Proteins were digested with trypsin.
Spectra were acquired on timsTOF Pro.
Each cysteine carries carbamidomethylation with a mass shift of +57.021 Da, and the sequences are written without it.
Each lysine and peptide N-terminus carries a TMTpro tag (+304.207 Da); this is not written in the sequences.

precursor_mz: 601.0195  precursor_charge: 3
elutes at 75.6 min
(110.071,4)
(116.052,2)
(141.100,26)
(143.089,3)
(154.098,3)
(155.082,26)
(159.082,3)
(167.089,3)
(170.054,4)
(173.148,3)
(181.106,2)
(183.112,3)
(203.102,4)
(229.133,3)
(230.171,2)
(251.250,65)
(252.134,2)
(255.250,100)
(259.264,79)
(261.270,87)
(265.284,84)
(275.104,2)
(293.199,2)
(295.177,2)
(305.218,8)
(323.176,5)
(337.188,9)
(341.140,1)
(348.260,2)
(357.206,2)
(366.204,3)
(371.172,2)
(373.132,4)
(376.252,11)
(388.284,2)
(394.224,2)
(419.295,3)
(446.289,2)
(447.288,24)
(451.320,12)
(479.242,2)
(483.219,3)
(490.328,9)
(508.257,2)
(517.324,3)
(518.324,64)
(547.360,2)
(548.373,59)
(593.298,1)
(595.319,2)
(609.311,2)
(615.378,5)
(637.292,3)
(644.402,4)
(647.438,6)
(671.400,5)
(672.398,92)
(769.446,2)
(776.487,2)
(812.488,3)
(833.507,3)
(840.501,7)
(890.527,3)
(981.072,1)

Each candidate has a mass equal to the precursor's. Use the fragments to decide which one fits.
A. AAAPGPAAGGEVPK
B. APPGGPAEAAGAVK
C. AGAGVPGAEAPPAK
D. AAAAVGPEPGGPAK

A

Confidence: 0.99
Ions assigned:
ion	m/z
int. PGP	252.134
a1	348.260
b1	376.252
a2	419.295
b2	447.288
y1	451.320
int. PAAGGE	483.219
a3	490.328
b3	518.324
y2	548.373
b4	615.378
a5	644.402
y3	647.438
b5	672.398
b6	769.446
y4	776.487
y5	833.507
b7	840.501
y6	890.527